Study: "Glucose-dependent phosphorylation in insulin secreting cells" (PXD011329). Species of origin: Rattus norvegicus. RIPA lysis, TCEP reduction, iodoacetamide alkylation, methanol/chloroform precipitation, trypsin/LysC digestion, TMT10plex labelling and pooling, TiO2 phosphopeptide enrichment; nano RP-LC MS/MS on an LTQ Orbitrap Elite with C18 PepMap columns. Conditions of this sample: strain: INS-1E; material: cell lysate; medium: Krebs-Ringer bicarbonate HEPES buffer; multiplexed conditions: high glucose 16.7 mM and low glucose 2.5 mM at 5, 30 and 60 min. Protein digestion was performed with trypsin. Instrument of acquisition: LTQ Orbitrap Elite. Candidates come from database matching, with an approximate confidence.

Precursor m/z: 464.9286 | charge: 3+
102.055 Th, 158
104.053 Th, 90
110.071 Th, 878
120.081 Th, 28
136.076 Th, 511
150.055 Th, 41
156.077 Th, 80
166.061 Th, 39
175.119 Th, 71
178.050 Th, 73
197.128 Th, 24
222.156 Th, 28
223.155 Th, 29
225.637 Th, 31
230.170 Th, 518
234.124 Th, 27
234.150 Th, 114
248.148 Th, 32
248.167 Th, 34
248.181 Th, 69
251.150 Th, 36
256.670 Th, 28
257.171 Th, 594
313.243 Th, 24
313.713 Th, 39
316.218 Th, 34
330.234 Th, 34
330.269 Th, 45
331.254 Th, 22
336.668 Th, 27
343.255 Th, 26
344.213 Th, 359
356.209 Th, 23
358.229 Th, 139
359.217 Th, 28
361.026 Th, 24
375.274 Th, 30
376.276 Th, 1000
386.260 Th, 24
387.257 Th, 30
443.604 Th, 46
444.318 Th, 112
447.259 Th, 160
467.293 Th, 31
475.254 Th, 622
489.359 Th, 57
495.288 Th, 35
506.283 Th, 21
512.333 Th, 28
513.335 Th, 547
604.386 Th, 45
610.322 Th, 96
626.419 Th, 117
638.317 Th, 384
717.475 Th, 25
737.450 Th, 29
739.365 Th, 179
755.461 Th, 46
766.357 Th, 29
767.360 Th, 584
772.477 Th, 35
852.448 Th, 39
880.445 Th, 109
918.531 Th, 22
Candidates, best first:
1. [+229.1629]-NMYELHK[+229.1629], probability 0.99
Mods: a TMT 6/10/11-plex tag on the N-terminus and a TMT 6/10/11-plex tag on K7 | Monoisotopic mass: 1391.7637 Da | Precursor error: +0.2 ppm | Intensity explained: 81% | Bonds covered: 6 of 6 | Order not fixed by the main ion series: none
Ions assigned: y1 376.276 | y2 513.335 | y2^2 257.171 | y3 626.419 | y3^2 313.713 | y4 755.461 | y5 918.531 | b1 344.213 | b2 475.254 | b3 638.317 | b4 767.360 | b5 880.445 | y4-18 737.450 | a1 316.218 | a2 447.259 | a3 610.322 | a4 739.365 | a5 852.448 | LH-28 internal 223.155 | LH internal 251.150 | Imm-E 102.055 | Imm-M 104.053 | Imm-H 110.071 | Imm-Y 136.076 | intact tag 230.170